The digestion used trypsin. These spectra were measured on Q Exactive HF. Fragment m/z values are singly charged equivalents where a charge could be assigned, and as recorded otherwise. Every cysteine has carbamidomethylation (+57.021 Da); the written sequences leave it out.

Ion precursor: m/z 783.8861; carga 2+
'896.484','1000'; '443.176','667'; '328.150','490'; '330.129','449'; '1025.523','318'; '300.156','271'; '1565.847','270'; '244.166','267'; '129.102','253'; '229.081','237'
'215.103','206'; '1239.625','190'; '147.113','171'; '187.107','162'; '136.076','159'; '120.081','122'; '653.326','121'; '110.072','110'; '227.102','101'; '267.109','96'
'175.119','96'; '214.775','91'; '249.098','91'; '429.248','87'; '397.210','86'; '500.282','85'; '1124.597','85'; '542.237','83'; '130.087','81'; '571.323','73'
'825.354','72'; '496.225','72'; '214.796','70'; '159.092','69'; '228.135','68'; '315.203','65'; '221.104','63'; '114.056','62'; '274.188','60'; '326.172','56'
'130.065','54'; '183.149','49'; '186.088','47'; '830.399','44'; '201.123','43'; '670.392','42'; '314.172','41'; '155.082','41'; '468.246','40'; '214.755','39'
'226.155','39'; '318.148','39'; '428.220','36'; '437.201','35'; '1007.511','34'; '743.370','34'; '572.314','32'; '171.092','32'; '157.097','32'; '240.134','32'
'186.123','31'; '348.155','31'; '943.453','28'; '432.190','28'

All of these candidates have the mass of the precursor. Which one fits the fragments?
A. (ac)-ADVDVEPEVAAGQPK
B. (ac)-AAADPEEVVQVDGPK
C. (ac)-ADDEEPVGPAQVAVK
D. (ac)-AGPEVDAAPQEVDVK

It's A: (ac)-ADVDVEPEVAAGQPK. Looking at matched b and y ions, we get 15 for A, 4 for B, 3 for C and 2 for D.

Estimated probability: 99%
Fragment matches:
* 114.056 = b1
* 129.102 = y1-H2O
* 130.087 = y1-NH3
* 147.113 = y1
* 186.088 = int(GQ)
* 187.107 = int(DV-CO)
* 215.103 = int(DV)
* 226.155 = y2-H2O
* 227.102 = int(EP)
* 229.081 = b2
* 244.166 = y2
* 300.156 = a3
* 314.172 = int(VDV)
* 326.172 = int(VEP)
* 328.150 = b3
* 330.129 = int(DVD)
* 397.210 = int(PEVA)
* 429.248 = y4
* 443.176 = b4
* 468.246 = int(PEVAA)
* 500.282 = y5
* 542.237 = b5
* 571.323 = y6
* 670.392 = y7
* 896.484 = y9
* 1007.511 = y10-H2O
* 1025.523 = y10
* 1124.597 = y11
* 1239.625 = y12